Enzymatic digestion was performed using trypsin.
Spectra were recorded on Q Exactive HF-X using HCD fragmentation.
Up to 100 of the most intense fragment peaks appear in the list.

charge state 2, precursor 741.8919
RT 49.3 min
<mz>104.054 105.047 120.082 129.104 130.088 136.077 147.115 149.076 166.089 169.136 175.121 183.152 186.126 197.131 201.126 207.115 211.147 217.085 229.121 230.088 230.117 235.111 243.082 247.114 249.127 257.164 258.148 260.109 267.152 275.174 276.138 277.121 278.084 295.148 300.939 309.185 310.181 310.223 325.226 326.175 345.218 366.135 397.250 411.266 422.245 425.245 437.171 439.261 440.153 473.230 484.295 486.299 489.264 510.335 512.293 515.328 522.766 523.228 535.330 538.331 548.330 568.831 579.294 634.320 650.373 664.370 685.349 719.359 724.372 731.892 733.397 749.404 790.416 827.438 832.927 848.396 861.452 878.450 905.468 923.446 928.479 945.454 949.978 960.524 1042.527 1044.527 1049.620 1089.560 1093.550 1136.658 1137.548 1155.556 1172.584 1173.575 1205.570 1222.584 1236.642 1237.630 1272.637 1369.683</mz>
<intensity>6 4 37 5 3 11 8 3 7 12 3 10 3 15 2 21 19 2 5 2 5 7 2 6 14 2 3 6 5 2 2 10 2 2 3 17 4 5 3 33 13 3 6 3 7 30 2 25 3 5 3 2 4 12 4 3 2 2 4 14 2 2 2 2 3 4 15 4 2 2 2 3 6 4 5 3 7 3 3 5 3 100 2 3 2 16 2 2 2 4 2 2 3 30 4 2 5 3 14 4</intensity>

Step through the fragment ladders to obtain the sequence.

Precursor (2+) at m/z 741.8919: neutral mass 1481.769 Da.

y series read C-terminus first; origin at water plus a proton (19.018):
y1 175.121: +156.103 = R
y ion 489.264: +314.143 = a gap that fits Q + W (order open)
y ion 719.359: +230.095 = a gap that fits E + T, or M + V (order open)
y ion 848.396: +129.037 = E
y ion 945.454: +97.058 = P
y ion 1044.527: +99.073 = V
y ion 1173.575: +129.048 = E
y ion 1272.637: +99.062 = V
y ion 1369.683: +97.046 = P
Remaining mass between the last y ion and MH+: 113.09 = L/I

Here is the b series, read from the N-terminus and starting from a proton (1.007):
b2 211.147: +210.140 = a gap that fits L/I + P (order open)
b4 439.261: +228.114 = a gap that fits D + L/I, or E + V (order open)
b5 538.331: +99.070 = V

Result: LPVEVPE[gap 230.095][gap 314.143]R, incomplete where a mass is shown. L = Leu or Ile.

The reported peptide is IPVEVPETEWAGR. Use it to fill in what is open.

230.095: TE, 230.090 by calculation
314.143: WAG, 314.138 by calculation
Whole peptide: calculated 1481.751 Da, measured 1481.769.

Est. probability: 0.99
Interpreted peaks: y1 175.121, a2 183.152, b2 211.147, PVE internal 326.175, a4 411.266, PVEV internal 425.245, b4 439.261, y8++ 473.230, y4 489.264, a5 510.335, y9++ 522.766, b5 538.331, y12++ 685.349, y6 719.359, y7 848.396, y8 945.454, y9 1044.527, y10-H2O 1155.556, y10 1173.575, y11 1272.637, y12 1369.683